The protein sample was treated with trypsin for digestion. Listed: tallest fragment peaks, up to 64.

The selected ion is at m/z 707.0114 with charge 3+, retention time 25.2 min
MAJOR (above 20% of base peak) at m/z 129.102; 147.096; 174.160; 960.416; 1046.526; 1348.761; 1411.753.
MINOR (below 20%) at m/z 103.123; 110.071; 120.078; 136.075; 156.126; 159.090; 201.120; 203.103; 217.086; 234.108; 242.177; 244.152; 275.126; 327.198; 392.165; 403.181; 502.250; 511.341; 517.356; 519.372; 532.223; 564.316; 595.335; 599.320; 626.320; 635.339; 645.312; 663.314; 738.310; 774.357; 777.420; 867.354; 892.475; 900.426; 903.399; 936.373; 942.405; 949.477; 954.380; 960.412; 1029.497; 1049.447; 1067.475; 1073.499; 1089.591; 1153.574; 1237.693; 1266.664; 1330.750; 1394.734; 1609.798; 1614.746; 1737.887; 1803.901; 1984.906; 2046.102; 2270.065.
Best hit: HHEQLEEGLPGDNVGFNVK (prob. 0.99)
Calculated monoisotopic mass: 2118.0130 Da; Intensity explained: 31%; Termini: one end was not made by the enzyme
Matched peaks: 110.071 (Imm-H), 129.102 (y1-H2O), 275.126 (b2), 532.223 (b4), 564.316 (y5), 645.312 (b5), 774.357 (b6), 777.420 (y7), 903.399 (b7), 942.405 (b8-H2O), 949.477 (y9), 960.416 (b8), 1029.497 (y10-NH3), 1046.526 (y10), 1073.499 (b9)